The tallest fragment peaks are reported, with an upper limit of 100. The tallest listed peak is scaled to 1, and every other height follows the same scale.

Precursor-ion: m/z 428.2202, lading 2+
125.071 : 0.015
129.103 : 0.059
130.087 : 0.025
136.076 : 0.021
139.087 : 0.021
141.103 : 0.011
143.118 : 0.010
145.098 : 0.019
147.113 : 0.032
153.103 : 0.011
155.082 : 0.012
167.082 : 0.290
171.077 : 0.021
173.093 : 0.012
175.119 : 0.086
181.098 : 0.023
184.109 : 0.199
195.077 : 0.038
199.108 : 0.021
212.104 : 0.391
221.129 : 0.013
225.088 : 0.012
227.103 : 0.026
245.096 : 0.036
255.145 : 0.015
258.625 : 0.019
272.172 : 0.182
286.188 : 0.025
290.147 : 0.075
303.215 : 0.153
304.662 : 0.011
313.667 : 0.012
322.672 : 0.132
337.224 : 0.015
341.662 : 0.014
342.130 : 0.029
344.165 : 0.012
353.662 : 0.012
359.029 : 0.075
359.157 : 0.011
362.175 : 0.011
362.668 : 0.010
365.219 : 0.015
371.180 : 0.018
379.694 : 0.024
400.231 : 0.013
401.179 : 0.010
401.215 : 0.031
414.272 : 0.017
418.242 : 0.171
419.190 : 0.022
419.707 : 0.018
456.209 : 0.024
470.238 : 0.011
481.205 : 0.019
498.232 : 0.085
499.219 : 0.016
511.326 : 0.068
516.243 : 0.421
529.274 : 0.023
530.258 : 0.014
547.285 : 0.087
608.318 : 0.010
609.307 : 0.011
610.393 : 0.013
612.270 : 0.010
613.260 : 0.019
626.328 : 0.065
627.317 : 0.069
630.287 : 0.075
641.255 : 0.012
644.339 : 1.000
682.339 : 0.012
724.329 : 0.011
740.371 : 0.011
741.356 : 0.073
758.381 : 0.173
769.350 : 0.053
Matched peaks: 147.113: y1 +K, 303.215: y2 +R, 418.242: y3 +D, 547.285: y4 +E, 644.339: y5 +P, 322.672: y5++, 758.381: y6 +N, 379.694: y6++, 212.104: b2 +PN, 129.103: y1-H2O, 130.087: y1-NH3, 286.188: y2-NH3, 400.231: y3-H2O, 401.215: y3-NH3, 529.274: y4-H2O, 530.258: y4-NH3, 626.328: y5-H2O, 627.317: y5-NH3, 313.667: y5-H2O++, 740.371: y6-H2O, 741.356: y6-NH3, 371.180: y6-NH3++, 195.077: b2-NH3, 184.109: a2, 419.707: precursor-NH3++, 199.108: int PE-CO, 227.103: int PE, 342.130: int PED, 401.179: int EDR, 498.232: int PEDR
Peptide call: PNPEDRK (99%)
PTMs: none
Formula: C35H58N12O13
Error: +1.4 ppm
Backbone bonds with an ion: 6 of 6
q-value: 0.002
Protein: Serotransferrin (TF, Q29443)
Measured neutral mass: 854.426 Da
Termini: one end was not made by the enzyme
Order not shown by the fragments: none

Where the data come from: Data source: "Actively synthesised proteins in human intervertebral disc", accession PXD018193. The sample was prepared from Homo sapiens. The sample: material: nucleus pulposus; clinical group: adolescent idiopathic scoliosis (young, non-degenerated); treatment: ex vivo explant culture with heavy arginine and lysine in hypoxia (1% oxygen); time: 7 days; medium: arginine- and lysine-free alpha-MEM with 10% dialysed FBS, Arg6 and Lys4. Peptides were produced with trypsin as the protease. Which instrument and fragmentation? Orbitrap Fusion Lumos and HCD.